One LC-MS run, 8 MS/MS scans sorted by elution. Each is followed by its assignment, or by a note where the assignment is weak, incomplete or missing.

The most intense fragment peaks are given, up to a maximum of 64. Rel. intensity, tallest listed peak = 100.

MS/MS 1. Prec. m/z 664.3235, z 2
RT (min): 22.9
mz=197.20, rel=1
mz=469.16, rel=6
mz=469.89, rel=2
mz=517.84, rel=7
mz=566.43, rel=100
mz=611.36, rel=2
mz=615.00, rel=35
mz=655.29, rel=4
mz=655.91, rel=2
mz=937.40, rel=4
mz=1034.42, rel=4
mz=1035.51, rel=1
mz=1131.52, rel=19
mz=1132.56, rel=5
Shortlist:
1. VPPPPPC[Propionamide]C[Carbamidomethyl]HPR	0.35
Fragment ions: y7 at 937.40 | y7++ at 469.16 | y8 at 1034.42 | y8++ at 517.84 | y9 at 1131.52 | y9++ at 566.43 | y10++ at 615.00 | b2 at 197.20 | p-H2O++ at 655.29 | y8 isotope at 1035.51 | y9 isotope at 1132.56

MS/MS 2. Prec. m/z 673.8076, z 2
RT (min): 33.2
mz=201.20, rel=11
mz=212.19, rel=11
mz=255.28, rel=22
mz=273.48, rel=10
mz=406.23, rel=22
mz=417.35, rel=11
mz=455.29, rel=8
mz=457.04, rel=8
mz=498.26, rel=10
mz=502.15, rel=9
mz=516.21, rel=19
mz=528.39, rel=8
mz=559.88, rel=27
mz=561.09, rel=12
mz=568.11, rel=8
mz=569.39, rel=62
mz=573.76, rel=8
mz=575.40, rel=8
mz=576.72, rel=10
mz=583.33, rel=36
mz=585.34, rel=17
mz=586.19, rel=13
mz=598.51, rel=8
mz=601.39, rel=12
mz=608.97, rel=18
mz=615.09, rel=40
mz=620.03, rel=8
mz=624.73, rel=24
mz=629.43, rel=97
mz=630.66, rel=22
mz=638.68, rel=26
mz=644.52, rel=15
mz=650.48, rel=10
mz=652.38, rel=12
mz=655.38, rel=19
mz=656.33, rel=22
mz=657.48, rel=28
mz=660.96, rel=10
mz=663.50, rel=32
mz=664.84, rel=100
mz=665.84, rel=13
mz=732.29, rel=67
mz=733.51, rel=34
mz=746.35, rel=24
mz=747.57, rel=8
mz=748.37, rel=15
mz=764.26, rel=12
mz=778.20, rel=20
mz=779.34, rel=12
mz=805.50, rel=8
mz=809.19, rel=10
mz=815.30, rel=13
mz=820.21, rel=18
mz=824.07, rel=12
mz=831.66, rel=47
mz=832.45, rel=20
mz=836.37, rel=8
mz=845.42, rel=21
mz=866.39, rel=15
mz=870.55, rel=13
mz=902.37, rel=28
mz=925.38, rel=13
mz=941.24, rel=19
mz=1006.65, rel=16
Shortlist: unknown

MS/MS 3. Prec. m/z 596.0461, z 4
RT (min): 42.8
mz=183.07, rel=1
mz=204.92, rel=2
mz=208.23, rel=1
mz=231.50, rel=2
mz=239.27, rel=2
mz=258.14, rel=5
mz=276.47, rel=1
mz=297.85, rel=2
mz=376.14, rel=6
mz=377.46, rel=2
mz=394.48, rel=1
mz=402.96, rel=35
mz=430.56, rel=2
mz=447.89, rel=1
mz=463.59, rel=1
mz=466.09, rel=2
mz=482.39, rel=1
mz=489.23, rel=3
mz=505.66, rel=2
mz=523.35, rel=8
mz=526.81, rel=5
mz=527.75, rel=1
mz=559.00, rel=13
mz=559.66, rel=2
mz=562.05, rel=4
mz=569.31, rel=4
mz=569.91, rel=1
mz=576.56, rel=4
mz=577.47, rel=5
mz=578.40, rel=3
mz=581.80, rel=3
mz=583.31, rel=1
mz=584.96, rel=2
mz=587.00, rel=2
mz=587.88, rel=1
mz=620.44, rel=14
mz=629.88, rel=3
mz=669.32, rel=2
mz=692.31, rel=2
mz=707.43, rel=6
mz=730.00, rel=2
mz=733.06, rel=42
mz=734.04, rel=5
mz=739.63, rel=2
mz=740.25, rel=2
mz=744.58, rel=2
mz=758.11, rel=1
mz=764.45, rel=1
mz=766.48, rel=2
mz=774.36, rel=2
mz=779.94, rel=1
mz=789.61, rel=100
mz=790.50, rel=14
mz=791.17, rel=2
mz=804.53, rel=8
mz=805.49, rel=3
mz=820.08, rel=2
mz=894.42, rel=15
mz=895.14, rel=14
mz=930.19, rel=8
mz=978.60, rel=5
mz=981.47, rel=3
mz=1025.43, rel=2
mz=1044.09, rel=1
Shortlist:
1. KGE[Methyl]TFSC[Carbamidomethyl]M[Oxidation]VGHEALPLAFTQK	0.20
2. K[Methyl]GETFSC[Carbamidomethyl]M[Oxidation]VGHEALPLAFTQK	0.10
3. KGETFSC[Carbamidomethyl]M[Oxidation]VGHE[Methyl]ALPLAFTQK	0.05
The fragments leave the site open.
Fragment ions (top candidate): y3 at 376.14 | y4 at 523.35 | y5++ at 297.85 | y6 at 707.43 | y7 at 804.53 | y7++ at 402.96 | b13++ at 733.06 | b14++ at 789.61 | b15+++ at 559.00 | b17++ at 930.19 | b17+++ at 620.44 | y2-NH3 at 258.14 | y7 isotope at 805.49

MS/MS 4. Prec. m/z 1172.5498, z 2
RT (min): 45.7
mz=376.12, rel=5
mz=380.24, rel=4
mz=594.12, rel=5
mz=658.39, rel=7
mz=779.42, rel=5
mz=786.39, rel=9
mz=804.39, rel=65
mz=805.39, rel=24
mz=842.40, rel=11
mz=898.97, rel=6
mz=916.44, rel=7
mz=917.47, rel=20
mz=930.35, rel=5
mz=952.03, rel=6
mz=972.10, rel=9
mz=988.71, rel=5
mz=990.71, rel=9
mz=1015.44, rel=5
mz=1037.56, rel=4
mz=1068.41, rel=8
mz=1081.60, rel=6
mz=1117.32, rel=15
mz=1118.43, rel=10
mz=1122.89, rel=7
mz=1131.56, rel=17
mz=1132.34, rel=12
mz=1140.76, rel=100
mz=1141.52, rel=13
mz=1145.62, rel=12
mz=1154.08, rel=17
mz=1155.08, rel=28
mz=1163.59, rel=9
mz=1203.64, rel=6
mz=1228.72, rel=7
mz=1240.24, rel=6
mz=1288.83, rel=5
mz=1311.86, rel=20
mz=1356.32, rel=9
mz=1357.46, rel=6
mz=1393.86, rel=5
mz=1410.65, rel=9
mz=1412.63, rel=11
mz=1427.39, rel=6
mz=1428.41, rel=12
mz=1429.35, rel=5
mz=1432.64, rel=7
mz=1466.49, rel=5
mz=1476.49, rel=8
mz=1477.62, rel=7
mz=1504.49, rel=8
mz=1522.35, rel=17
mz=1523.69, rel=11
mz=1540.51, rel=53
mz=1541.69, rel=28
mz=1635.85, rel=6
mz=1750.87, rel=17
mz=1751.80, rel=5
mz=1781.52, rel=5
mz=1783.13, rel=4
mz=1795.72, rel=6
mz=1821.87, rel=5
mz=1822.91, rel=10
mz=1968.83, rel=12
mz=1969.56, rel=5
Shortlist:
1. KGDTFSC[Trioxidation]M[Oxidation]VGHEALPLAFTQK	0.85
PTMs: trioxidation on C7 and oxidation on M8
Precursor mass error: -1.1 ppm
Bonds covered: 12 of 20
Order not shown by the fragments: K1-T4, S6-C7, G10-H11, P15-L16, T19-K21
Fragment ions: y3 at 376.12 | y5 at 594.12 | y7 at 804.39 | y8 at 917.47 | y9 at 988.71 | y10 at 1117.32 | y12 at 1311.86 | y13 at 1410.65 | y14++ at 779.42 | y16 at 1795.72 | y17++ at 972.10 | b12 at 1356.32 | b13 at 1427.39 | b14 at 1540.51 | b16 at 1750.87 | b17 at 1821.87 | b18 at 1968.83 | y7-H2O at 786.39 | y13-NH3 at 1393.86 | b8-H2O at 916.44 | b9-H2O at 1015.44 | b14-NH3 at 1523.69 | p-H2O++ at 1163.59 | y7 isotope at 805.39 | y10 isotope at 1118.43 | b12 isotope at 1357.46 | b14 isotope at 1541.69 | b16 isotope at 1751.80

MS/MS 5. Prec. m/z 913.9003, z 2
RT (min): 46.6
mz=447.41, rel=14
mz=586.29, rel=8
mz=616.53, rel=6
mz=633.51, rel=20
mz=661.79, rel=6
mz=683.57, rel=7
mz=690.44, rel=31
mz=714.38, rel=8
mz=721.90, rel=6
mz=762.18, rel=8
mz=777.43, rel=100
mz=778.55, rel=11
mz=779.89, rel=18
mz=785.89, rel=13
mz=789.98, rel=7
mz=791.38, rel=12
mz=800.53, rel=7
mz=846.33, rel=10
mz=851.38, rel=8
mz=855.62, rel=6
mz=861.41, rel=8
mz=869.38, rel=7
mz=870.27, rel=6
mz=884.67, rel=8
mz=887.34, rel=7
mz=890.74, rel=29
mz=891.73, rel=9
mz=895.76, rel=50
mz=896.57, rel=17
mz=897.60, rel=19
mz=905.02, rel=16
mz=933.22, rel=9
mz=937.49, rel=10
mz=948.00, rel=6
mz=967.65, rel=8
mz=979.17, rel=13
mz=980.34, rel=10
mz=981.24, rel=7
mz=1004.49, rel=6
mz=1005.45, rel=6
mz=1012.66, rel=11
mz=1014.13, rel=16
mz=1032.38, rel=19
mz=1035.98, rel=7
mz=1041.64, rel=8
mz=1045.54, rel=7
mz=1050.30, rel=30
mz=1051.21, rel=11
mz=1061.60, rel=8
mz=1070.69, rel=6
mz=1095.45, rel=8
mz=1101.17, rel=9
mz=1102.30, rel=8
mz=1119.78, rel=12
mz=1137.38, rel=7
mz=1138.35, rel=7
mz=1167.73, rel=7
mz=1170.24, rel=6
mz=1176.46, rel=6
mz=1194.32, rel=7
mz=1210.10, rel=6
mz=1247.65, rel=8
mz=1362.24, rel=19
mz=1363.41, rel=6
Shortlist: no peptide assigned

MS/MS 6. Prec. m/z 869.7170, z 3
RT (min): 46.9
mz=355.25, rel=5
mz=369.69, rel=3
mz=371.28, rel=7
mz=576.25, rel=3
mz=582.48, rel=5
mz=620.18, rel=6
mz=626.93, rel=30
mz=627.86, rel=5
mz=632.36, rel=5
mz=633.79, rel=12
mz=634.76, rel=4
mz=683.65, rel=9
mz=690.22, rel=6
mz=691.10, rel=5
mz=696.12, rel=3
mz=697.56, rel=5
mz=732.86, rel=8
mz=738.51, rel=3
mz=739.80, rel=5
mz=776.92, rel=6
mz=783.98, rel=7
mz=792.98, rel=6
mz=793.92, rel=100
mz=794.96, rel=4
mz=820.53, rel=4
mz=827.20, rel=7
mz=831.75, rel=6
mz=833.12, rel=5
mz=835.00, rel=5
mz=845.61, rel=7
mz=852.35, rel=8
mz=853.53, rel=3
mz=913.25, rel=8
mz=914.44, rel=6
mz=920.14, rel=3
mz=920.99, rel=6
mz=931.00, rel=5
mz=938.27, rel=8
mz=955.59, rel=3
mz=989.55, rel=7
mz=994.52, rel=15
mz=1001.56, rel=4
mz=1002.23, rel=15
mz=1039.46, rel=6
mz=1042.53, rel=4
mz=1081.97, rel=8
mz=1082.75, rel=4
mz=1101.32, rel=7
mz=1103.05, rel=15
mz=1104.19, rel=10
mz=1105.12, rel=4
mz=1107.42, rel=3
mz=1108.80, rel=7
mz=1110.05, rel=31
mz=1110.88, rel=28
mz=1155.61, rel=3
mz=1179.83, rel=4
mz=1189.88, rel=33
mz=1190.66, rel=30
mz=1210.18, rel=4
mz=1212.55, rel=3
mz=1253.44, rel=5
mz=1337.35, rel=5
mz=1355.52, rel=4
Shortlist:
1. DLC[Carbamidomethyl]GC[Carbamidomethyl]YSVSSVLPGC[Propionamide]AEPWNHGK	0.65
Fragment ions: y6 at 738.51 | y11++ at 633.79 | y17++ at 920.14 | y18++ at 1001.56 | y19++ at 1081.97 | y20++ at 1110.05 | y21++ at 1189.88 | y21+++ at 793.92 | b9 at 1042.53

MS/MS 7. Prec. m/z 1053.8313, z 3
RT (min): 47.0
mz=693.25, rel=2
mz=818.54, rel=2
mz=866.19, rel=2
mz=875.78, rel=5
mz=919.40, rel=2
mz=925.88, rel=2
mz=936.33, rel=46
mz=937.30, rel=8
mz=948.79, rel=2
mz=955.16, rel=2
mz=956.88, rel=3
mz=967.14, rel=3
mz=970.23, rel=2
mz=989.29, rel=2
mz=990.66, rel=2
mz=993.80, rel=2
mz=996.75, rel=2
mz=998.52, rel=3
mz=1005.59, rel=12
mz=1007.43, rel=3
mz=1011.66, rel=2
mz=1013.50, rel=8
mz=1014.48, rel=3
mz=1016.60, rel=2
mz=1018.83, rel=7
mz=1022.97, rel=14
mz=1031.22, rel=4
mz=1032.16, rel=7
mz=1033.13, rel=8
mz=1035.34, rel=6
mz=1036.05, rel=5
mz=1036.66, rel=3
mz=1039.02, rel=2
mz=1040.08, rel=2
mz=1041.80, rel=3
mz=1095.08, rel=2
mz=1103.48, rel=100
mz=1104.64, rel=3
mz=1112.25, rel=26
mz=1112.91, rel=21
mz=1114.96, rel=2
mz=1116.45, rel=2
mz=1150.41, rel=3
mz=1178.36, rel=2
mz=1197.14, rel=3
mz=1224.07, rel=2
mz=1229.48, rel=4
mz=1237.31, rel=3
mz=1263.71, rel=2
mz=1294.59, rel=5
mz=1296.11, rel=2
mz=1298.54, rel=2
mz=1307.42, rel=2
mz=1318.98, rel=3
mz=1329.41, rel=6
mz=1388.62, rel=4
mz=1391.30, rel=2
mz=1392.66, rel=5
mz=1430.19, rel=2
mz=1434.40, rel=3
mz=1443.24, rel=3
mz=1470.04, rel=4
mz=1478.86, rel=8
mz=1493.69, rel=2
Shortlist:
1. NFPPSQDASGDLYTTSSQLTLPATQC[Trioxidation]LAGK	0.35
Fragment ions: y9 at 936.33 | y12 at 1263.71 | y19++ at 1022.97 | b11 at 1116.45 | b12 at 1229.48 | b13 at 1392.66 | b14 at 1493.69 | b19++ at 1005.59 | b21++ at 1112.25 | y19-H2O++ at 1013.50 | b21-H2O++ at 1103.48 | y14 or b28++ at 1478.86 | y9 isotope at 937.30

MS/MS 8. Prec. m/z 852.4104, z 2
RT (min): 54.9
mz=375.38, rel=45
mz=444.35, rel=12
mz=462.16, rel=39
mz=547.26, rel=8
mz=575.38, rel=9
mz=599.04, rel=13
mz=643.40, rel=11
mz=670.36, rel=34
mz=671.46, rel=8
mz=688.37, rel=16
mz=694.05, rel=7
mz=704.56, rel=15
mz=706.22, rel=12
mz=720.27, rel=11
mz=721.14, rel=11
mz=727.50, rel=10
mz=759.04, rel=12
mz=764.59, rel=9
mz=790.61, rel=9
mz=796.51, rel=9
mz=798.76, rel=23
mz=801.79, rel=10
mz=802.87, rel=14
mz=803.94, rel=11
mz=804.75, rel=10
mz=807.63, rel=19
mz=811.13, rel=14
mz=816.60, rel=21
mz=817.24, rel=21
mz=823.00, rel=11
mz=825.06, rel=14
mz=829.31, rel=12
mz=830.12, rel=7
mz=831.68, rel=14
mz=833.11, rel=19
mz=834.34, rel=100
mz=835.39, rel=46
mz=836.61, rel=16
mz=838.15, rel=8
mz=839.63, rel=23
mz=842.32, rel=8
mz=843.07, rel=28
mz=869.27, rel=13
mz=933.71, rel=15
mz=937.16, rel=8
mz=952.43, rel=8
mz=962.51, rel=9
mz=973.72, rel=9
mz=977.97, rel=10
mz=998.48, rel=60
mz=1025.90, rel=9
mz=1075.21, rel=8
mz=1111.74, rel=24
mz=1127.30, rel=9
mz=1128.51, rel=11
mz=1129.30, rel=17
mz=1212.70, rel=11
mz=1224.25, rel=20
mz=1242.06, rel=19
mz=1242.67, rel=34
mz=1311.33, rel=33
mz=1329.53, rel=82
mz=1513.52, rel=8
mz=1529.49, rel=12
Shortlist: no confident match

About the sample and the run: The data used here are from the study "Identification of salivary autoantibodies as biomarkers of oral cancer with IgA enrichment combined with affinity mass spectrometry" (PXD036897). Sample organism: Homo sapiens. The proteins underwent trypsin digestion. Data were collected with CID fragmentation on LTQ Orbitrap XL. Fragments were measured at unit resolution, so match them within 0.5 m/z.